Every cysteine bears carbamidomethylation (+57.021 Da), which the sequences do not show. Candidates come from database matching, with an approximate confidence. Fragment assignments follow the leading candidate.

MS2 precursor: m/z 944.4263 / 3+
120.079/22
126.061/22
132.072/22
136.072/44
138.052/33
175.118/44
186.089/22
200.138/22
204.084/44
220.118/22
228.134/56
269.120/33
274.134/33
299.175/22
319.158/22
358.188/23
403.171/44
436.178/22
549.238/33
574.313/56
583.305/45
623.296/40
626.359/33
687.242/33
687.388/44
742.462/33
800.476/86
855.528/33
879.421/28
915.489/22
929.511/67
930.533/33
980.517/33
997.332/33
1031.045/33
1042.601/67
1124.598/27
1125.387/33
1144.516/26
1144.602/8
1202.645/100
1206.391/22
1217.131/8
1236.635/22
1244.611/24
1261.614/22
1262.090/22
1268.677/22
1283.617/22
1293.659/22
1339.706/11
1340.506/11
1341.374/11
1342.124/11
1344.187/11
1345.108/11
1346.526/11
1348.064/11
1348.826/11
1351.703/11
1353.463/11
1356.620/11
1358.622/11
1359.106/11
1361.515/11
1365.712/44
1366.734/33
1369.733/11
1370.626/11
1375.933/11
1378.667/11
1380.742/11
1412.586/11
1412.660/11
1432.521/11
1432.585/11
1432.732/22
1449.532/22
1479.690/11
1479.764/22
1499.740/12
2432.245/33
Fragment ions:
| m/z | ion |
|---|---|
| 574.313 | y(5)+ |
| 800.476 | y(7)+ +LI |
| 1042.601 | y(9)+ +LE |
| 1202.645 | y(10)+ +C |
| 1365.712 | y(11)+ +Y |
| 1479.764 | y(12)+ +N |
| 997.332 | b(8)+ |
| 1125.387 | b(9)+ +Q |
| 200.138 | y(2)-H2O+ |
| 1449.532 | b(12)-NH3+ |
Assignment: EYNNNSCDQNLNYCLELIEQVAK
Match probability: 90%
Formula: C118H183N33O44S2; Calculated mass: 2830.2538 Da; Error: +1.2 ppm; Backbone bonds with an ion: 8 of 22; Source protein: Mitochondria-eating protein (SPATA18, D5K8A2); Protein positions: 27-49; Taxon: Sus scrofa; Precursor neutral mass: 2830.257 Da; Order not fixed by the main ion series: E1-D8, N10-L11, L15-E16, E19-K23

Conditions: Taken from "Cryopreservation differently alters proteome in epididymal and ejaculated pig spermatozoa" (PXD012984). Sample species: Sus scrofa domesticus. Recorded for this sample: material: spermatozoa. The sample was digested using trypsin. The mass spectrometer was TripleTOF 5600.